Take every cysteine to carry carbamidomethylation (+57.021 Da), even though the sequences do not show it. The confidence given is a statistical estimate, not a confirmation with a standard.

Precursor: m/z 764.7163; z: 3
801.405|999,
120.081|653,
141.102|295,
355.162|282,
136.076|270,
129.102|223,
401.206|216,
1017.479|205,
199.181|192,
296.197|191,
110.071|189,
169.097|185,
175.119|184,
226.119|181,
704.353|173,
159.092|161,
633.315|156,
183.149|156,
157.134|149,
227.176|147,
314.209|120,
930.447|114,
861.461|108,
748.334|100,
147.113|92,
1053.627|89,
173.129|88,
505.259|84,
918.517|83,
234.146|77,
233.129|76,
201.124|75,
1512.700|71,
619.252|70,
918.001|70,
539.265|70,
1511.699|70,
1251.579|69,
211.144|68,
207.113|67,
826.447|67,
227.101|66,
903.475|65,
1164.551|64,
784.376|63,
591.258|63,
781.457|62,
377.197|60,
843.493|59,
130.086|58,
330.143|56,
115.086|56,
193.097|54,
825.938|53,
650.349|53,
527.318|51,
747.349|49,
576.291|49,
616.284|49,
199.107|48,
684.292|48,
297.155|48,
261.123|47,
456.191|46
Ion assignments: 175.119: y1; 377.197: y3; 505.259: y4; 633.315: y5; 704.353: y6; 801.405: y7; 401.206: y7++; 930.447: y8; 1017.479: y9; 1164.551: y10; 1251.579: y11; 1511.699: y13; 227.176: b2; 314.209: b3; 616.284: y5-NH3; 784.376: y7-NH3; 747.349: y13-H2O++; 296.197: b3-H2O; 199.181: a2; 141.102: internal PA-CO; 169.097: internal PA; 173.129: internal LS-CO; 183.149: internal LP-CO; 199.107: internal EP-CO; 201.124: internal LS; 211.144: internal LP; 226.119: internal PQ; 227.101: internal EP; 233.129: internal PY-CO; 261.123: internal PY; 297.155: internal PAQ; 355.162: internal PQE; 120.081: F immonium; 136.076: Y immonium; 1512.700: y13 13C
Peptide call: LLSLPQEPYSFSEPAQQAMR, confident
Elemental formula: C102H158N26O32S
Organism: Homo sapiens
Precursor neutral mass: 2291.127 Da
Order not fixed by the main ion series: L4-E7, P8-Y9, A18-M19

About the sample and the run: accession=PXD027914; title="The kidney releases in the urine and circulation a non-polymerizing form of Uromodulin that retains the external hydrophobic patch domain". Species sampled: Homo sapiens. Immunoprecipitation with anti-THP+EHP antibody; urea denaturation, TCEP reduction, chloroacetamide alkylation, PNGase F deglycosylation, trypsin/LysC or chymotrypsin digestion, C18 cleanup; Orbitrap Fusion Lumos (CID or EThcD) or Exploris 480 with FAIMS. The sample: material: urine; method: Orbitrap Exploris 480, FAIMS 3 compensation voltages, 180 min gradient. The protease here was trypsin. The peptide ions were fragmented by HCD.